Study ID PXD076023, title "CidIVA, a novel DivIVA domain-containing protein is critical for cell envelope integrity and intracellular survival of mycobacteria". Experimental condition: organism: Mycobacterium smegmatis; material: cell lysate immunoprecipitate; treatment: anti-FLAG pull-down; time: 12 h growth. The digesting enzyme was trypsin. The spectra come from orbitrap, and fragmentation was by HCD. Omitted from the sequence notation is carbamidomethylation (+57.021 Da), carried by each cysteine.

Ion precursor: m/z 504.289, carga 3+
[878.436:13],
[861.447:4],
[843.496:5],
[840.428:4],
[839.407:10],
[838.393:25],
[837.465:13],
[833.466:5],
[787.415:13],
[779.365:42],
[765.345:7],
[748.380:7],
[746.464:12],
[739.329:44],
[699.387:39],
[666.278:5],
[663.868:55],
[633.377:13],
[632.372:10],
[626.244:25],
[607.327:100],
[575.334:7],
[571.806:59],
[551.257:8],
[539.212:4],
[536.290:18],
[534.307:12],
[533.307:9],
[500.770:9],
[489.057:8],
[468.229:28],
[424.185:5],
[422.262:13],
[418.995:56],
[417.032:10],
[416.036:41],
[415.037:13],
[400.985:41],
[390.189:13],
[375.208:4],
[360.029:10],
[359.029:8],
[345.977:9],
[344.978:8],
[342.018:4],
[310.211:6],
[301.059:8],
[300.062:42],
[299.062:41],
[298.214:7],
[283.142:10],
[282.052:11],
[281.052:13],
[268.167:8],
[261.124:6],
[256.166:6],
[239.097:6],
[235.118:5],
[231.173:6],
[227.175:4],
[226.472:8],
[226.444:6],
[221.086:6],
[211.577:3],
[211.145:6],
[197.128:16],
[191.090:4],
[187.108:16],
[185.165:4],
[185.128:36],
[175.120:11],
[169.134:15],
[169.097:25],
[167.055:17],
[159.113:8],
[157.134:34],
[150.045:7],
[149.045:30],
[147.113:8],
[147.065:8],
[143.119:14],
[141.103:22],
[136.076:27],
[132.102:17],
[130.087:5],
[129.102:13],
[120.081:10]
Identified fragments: 175.120 = y1 +R, 575.334 = y5, 787.415 = y7 +PD, 500.770 = y9^2 +GR, 536.290 = y10^2 +A, 571.806 = y11^2 +A, 607.327 = y12^2 +A, 663.868 = y13^2 +I, 699.387 = y14^2 +A, 185.128 = b2 +LA, 298.214 = b3 +I, 157.134 = a2, 256.166 = int(AIA)
Possible sequences:
1) LAIAAAGRPDVVAMR: high
Molecular formula: C65H115N21O18S | Calculated monoisotopic mass: 1509.8450 Da | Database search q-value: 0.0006